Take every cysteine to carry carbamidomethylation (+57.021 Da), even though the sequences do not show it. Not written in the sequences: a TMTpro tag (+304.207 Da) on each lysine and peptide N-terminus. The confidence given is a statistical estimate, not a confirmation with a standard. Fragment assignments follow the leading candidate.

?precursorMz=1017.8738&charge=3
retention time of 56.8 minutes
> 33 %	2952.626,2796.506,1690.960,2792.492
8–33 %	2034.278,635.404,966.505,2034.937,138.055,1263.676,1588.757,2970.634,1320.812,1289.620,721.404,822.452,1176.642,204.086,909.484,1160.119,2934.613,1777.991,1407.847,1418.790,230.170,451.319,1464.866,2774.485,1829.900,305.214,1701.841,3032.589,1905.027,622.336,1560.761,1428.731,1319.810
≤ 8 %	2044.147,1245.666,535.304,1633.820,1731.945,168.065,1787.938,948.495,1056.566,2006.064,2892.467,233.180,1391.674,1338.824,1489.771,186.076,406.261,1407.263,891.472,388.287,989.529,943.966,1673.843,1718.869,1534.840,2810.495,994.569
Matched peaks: {"451.319": "y1", "635.404": "y3", "1418.790": "y7", "406.261": "b1", "535.304": "b2", "622.336": "b3", "721.404": "b4", "822.452": "b5", "909.484": "b6", "966.505": "b7", "1176.642": "b9", "1263.676": "b10", "1489.771": "b12", "1633.820": "b14", "1320.812": "y7-H3PO4", "1407.847": "y8-H3PO4", "1464.866": "y9-H3PO4", "1690.960": "y11-H3PO4", "1777.991": "y12-H3PO4", "994.569": "y14-H3PO4^2", "891.472": "b6-H2O", "948.495": "b7-H2O", "1245.666": "b10-H2O", "1160.119": "b18-H3PO4^2", "305.214": "intact tag"}
Top candidate: TESVTSGPLSPEGSPSKS[Phospho]PSK (prob. 80%) / TESVTSGPLSPEGSPS[Phospho]KSPSK (prob. 15%)
The site of the modification is ambiguous.
Source protein: Beta-adducin (Add2, Q05764) | Location: 683-703 | Taxon: Rattus norvegicus

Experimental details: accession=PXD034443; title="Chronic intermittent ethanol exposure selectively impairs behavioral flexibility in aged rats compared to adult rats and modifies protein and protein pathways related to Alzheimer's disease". The material is from Rattus norvegicus. The sample: material: hippocampus; time: young adult (8 weeks old at start); tmt mix: ethanol gavage and water gavage rats; fraction: 22. The enzyme used for digestion was trypsin. Instrument = Q Exactive HF.